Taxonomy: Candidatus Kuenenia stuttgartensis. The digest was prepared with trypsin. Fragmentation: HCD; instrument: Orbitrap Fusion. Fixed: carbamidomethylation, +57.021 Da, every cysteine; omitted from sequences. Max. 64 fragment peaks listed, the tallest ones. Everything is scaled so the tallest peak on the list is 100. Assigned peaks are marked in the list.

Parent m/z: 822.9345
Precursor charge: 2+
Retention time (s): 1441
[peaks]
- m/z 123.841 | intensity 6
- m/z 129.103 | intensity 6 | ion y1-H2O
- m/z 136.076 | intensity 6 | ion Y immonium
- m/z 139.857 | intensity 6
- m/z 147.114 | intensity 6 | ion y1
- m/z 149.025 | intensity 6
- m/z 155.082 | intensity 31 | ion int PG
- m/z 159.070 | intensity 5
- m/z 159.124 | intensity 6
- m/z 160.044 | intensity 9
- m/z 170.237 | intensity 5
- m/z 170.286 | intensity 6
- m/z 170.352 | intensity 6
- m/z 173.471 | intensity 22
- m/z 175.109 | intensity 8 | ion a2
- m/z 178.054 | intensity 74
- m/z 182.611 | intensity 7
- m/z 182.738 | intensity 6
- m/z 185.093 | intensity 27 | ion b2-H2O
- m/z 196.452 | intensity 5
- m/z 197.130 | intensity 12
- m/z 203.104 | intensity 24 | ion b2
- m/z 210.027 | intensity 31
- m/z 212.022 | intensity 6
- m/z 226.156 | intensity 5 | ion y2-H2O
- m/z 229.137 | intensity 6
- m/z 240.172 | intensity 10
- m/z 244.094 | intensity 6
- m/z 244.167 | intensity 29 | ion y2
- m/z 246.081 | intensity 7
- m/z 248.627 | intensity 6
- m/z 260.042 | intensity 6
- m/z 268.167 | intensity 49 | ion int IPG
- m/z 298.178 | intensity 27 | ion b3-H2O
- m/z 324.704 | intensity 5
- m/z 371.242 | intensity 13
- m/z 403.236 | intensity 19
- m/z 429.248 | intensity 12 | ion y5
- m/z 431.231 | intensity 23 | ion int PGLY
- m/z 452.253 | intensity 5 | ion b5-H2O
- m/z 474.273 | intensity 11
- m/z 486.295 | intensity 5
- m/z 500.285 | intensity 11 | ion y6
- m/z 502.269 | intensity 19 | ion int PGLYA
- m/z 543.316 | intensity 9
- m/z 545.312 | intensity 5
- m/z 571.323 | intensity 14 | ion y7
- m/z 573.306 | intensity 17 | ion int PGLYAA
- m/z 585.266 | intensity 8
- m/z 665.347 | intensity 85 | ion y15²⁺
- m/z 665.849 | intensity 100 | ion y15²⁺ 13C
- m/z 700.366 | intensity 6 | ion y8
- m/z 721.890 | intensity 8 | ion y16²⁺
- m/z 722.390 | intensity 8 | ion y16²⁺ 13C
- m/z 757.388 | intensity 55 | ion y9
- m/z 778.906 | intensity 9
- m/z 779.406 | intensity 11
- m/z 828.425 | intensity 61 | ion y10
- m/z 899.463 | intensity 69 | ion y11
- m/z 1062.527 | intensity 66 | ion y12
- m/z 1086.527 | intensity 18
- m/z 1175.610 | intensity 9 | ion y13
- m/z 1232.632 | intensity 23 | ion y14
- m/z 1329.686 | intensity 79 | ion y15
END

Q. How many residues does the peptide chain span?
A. The peptide is 18 residues long.

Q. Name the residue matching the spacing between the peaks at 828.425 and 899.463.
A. The step is 71.038; alanine (A) has residue mass 71.037 and matches it.

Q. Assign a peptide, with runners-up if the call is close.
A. TTIPGLYAAGEAAGGAPK (prob. 99%)